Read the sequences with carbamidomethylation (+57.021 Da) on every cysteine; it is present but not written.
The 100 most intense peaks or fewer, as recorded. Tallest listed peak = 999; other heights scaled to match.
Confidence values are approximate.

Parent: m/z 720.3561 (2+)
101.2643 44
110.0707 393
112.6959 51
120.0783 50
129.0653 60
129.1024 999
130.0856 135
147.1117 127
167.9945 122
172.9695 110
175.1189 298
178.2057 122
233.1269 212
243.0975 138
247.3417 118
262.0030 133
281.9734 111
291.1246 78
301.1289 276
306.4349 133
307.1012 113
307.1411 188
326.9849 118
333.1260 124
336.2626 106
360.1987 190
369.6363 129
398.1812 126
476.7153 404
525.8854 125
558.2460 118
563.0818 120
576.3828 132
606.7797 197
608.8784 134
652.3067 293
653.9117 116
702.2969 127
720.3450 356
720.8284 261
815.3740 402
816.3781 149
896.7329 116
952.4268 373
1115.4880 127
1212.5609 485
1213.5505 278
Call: KVPYHYYEQGR, 0.99
Formula: C67H94N18O18; Precursor error: -1.2 ppm
Fragment ions: y1 = 175.1189 | y3 = 360.1987 | y5 = 652.3067 | y6 = 815.3740 | y7 = 952.4268 | y7 2+ = 476.7153 | y8 = 1115.4880 | y8 2+ = 558.2460 | y9 = 1212.5609 | y9 2+ = 606.7797 | int(YH) = 301.1289 | int(PYH) = 398.1812 | Imm-H = 110.0707 | y6 M+1 = 816.3781

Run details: The fragments were produced by HCD. Origin: chemical peptide synthesis.